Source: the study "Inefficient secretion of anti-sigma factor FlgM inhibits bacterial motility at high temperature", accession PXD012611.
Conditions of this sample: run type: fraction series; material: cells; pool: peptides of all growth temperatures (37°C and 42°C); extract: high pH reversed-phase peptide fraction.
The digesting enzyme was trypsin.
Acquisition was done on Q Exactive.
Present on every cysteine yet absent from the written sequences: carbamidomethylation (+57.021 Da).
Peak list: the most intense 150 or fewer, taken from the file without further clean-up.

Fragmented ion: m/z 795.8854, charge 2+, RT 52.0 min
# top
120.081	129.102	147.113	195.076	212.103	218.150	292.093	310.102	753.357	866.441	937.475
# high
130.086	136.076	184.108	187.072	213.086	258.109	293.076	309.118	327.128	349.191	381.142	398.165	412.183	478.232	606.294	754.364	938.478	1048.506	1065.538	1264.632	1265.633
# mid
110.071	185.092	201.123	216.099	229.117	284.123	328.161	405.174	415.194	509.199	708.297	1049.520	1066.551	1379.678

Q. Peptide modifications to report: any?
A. No modification to report.

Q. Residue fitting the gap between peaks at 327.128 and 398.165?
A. Subtraction gives 71.037, which matches the residue mass of alanine (A) (71.037).

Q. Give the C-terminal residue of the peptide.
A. Lysine [K].

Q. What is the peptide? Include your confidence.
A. NPDAQQAIFQEMAK
Assignment confidence: 99%

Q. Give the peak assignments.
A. 120.081 imm(F) | 129.102 y1-H2O | 130.086 y1-NH3 | 147.113 y1 | 184.108 a2 | 185.092 int PD-CO | 187.072 int DA | 195.076 b2-NH3 | 201.123 y2-NH3 | 212.103 b2 | 213.086 int PD | 218.150 y2 | 258.109 int QE | 284.123 int PDA | 309.118 b3-H2O | 310.102 b3-NH3 | 327.128 b3 | 328.161 int AQQ | 349.191 y3 | 381.142 b4-NH3 | 398.165 b4 | 405.174 int FQE | 412.183 int PDAQ | 478.232 y4 | 509.199 b5-NH3 | 606.294 y5 | 708.297 b7-NH3 | 753.357 y6 | 754.364 y6 isotope | 866.441 y7 | 937.475 y8 | 938.478 y8 isotope | 1048.506 y9-NH3 | 1065.538 y9 | 1066.551 y9 isotope | 1264.632 y11 | 1265.633 y11 isotope | 1379.678 y12

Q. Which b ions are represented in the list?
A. b2, b3 and b4.